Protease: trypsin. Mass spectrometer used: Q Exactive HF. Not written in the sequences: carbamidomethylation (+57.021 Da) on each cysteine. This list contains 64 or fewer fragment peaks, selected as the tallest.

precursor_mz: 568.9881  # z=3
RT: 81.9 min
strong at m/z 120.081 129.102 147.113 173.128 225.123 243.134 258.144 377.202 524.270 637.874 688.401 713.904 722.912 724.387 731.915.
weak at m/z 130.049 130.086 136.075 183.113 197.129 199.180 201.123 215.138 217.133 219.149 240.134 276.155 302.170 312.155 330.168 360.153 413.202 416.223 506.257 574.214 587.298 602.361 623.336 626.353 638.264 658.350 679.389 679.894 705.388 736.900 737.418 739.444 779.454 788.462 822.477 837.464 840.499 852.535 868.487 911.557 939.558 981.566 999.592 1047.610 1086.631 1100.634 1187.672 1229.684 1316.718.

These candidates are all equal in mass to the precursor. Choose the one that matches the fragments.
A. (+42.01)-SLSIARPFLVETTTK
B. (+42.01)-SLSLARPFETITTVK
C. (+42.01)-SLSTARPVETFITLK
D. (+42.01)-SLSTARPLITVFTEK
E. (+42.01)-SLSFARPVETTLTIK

Select D ((+42.01)-SLSTARPLITVFTEK). Matched b and y ions by option: 7 for A, 7 for B, 11 for C, 19 for D and 7 for E.

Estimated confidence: 0.99
Peaks accounted for:
120.081 immonium F
129.102 y_1-H2O
130.049 b_1
130.086 y_1-NH3
147.113 y_1
173.128 int LS-CO
183.113 int LS-H2O
201.123 int LS
215.138 a_2
225.123 b_2-H2O
243.134 b_2
258.144 y_2-H2O
276.155 y_2
302.170 a_3
312.155 b_3-H2O
330.168 b_3
377.202 y_3
413.202 b_4-H2O
416.223 int STAR
506.257 y_4-H2O
524.270 y_4
602.361 y_10(2+)
623.336 y_5
637.874 y_11(2+)
658.350 b_6
679.389 y_12-H2O(2+)
679.894 y_12-H2O(2+) iso1
688.401 y_12(2+)
722.912 y_13-H2O(2+)
724.387 y_6
731.915 y_13(2+)
779.454 y_14-H2O(2+)
788.462 y_14(2+)
837.464 y_7
868.487 b_8
981.566 b_9
1047.610 y_9